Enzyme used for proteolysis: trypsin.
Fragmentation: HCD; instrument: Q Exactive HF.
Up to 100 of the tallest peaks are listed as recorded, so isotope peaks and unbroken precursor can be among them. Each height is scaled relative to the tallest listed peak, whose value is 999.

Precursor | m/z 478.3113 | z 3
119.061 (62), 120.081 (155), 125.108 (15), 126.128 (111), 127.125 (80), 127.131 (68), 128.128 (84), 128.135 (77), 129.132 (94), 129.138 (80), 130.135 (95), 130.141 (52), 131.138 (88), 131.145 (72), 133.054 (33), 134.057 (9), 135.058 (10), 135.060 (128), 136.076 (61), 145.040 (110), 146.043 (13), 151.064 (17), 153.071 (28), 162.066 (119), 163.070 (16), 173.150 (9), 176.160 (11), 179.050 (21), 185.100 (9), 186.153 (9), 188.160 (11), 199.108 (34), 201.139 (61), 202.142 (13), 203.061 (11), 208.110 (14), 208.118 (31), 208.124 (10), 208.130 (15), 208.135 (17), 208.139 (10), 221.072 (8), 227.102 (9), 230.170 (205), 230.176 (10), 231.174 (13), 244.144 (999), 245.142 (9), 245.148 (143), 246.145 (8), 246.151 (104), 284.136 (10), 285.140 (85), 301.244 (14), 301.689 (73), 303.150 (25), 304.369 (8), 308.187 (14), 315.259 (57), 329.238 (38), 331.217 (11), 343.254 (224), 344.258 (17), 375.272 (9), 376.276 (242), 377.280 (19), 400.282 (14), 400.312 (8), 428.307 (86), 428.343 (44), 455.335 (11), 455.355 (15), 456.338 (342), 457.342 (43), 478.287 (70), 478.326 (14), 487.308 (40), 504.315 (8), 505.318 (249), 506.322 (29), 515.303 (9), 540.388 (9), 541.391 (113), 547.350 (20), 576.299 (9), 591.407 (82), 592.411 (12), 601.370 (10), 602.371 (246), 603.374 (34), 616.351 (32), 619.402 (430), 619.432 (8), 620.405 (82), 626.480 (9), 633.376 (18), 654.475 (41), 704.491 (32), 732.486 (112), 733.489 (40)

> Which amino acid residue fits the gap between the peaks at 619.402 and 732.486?
Taking the difference yields 113.084, in agreement with leucine or isoleucine (L/I), residue mass 113.084.

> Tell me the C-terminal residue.
K = lysine.

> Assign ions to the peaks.
tag reporter (126.128), tag reporter (127.125), tag reporter (127.131), tag reporter (128.128), tag reporter (128.135), tag reporter (129.132), tag reporter (129.138), tag reporter (130.135), tag reporter (130.141), tag reporter (131.138), tag reporter (131.145), imm(Y) (136.076), int. PE-28 (199.108), int. PE (227.102), intact tag (230.170), intact tag iso1 (231.174), y_3^2+ (301.689), a_1 (315.259), b_1 (343.254), b_1 iso1 (344.258), y_1 (376.276), y_1 iso1 (377.280), a_2 (428.343), b_2 (456.338), b_2 iso1 (457.342), y_2-18 (487.308), y_2 (505.318), y_2 iso1 (506.322), a_3 (591.407), a_3 iso1 (592.411), y_3 (602.371), y_3 iso1 (603.374), b_3 (619.402), b_3 iso1 (620.405), a_4 (704.491), b_4 (732.486), b_4 iso1 (733.489)

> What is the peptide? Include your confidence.
(+229.16)-LIYLVPEK(+229.16)
Chance of being right: 99%